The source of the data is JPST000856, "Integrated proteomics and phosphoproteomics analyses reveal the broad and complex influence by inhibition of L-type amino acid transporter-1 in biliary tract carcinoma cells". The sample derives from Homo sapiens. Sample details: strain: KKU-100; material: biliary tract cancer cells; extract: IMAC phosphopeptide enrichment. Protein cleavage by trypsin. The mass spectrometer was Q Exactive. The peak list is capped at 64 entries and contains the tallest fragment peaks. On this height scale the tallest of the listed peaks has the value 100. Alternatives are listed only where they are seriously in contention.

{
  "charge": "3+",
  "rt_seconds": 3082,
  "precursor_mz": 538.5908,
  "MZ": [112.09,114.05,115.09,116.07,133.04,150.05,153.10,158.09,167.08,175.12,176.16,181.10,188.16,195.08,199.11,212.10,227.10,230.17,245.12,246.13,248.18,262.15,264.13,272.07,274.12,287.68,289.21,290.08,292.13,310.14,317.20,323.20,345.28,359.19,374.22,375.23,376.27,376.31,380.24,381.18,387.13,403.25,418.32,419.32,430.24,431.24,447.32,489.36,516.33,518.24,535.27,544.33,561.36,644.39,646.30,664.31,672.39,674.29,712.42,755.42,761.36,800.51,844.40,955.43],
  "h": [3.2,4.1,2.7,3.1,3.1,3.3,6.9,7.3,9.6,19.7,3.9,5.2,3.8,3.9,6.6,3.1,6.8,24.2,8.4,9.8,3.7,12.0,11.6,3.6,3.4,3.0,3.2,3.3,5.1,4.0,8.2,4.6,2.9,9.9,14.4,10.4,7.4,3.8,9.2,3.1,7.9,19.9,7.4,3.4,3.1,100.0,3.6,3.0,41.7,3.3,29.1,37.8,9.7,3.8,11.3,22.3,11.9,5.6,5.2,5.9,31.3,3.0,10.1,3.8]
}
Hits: {"[TMT6plex]-SGGLQT[Phospho]PEC[Carbamidomethyl]LSR": "secure, 99%"}
PTMs: a TMT 6/10/11-plex tag on the N-terminus, phosphorylation on T6 and carbamidomethylation on C9 | Chemical formula: C60[13C]4H110N18[15N]O25PS | Calculated mass: 1612.7483 Da | Intensity explained: 75% | Bonds covered: 11 of 11 | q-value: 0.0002 | Taxon: Homo sapiens | Neutral mass: 1612.751 Da
Annotation: 112.09 [imm. R-NH3], 133.04 [imm. C(cam)], 158.09 [y1-NH3], 175.12 [y1], 199.11 [PE-CO internal], 227.10 [PE internal], 230.17 [cleaved tag], 245.12 [y2-NH3], 246.13 [C[Carbamidomethyl]L-CO internal], 262.15 [y2], 272.07 [EC[Carbamidomethyl]-H2O internal], 274.12 [C[Carbamidomethyl]L internal], 289.21 [a1], 290.08 [EC[Carbamidomethyl] internal], 317.20 [b1], 374.22 [b2], 375.23 [y3], 381.18 [y6++], 387.13 [PEC[Carbamidomethyl] internal], 403.25 [a3], 431.24 [b3], 516.33 [a4], 518.24 [y4-NH3], 535.27 [y4], 544.33 [b4], 644.39 [a5], 646.30 [y5-H2O], 664.31 [y5], 672.39 [b5], 755.42 [b6-H3PO4], 761.36 [y6], 844.40 [y7-H3PO4]